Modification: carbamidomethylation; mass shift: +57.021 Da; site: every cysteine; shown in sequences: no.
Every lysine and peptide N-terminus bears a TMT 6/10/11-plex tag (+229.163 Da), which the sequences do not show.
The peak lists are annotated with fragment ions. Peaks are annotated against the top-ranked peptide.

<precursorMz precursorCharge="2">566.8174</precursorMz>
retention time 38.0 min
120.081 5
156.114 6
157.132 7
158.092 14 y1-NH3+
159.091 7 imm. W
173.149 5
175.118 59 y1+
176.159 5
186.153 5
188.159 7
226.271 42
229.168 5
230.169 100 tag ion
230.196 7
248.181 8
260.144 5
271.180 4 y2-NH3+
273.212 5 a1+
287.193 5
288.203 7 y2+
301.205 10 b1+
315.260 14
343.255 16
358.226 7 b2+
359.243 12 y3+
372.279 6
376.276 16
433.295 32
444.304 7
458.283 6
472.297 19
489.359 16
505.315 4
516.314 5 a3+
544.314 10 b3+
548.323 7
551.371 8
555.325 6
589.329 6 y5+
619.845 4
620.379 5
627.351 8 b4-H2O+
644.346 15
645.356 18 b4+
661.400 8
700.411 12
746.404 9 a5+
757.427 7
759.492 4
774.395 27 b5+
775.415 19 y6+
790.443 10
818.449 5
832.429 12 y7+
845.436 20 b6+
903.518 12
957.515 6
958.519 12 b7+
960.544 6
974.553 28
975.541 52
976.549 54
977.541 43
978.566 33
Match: AGWTEALR, high, 99%
Mods: only the fixed ones; Calculated mass: 1131.6239 Da; Mass error: -3.3 ppm; Matched intensity: 39%; Order not shown by the fragments: none

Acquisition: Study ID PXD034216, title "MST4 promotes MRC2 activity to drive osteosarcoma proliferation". The biological source of the sample is Homo sapiens. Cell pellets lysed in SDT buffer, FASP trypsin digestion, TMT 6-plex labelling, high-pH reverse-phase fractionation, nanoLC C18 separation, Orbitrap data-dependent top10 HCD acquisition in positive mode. Sample conditions: strain: SaOS-2; material: osteosarcoma cells; tmt mix: MST4 overexpression and empty vector control, three replicates each. Proteolysis: trypsin. Which instrument and fragmentation? Orbitrap Fusion and HCD.